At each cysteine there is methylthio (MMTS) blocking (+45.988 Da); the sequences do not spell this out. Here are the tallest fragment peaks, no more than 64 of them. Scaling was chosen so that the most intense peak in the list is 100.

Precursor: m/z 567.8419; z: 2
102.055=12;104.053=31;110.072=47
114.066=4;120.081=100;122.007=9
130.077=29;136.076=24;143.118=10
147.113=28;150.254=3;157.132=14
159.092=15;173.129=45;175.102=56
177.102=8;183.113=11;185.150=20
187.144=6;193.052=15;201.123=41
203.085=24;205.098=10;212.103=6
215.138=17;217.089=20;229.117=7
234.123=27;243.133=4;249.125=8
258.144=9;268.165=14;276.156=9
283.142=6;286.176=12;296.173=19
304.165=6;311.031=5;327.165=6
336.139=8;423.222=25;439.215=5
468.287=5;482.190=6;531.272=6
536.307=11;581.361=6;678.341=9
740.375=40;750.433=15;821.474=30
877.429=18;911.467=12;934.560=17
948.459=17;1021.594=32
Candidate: ISLATLLFEK - 99%
Molecular formula: C54H91N11O15; Monoisotopic mass: 1133.6696 Da; Error: -0.3 ppm; Share of listed intensity explained: 42%; From protein: Ribosomal oxygenase 1 (RIOX1, Q5ZMM1)
Ions assigned: 102.055 -> E immonium; 120.081 -> F immonium; 147.113 -> y_1; 173.129 -> a_2; 183.113 -> b_2-H2O; 201.123 -> b_2; 258.144 -> y_2-H2O; 268.165 -> internal LAT-H2O; 276.156 -> y_2; 286.176 -> internal LAT; 423.222 -> y_3; 468.287 -> b_5-H2O; 536.307 -> y_4; 581.361 -> b_6-H2O; 750.433 -> y_6; 821.474 -> y_7; 934.560 -> y_8; 1021.594 -> y_9

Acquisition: The sample was prepared from Gallus gallus. Sample details: strain: specific-pathogen-free White Leghorn; material: spleen; time: 4 days post-infection. Digestion enzyme: trypsin. What were the spectra measured on? Q Exactive.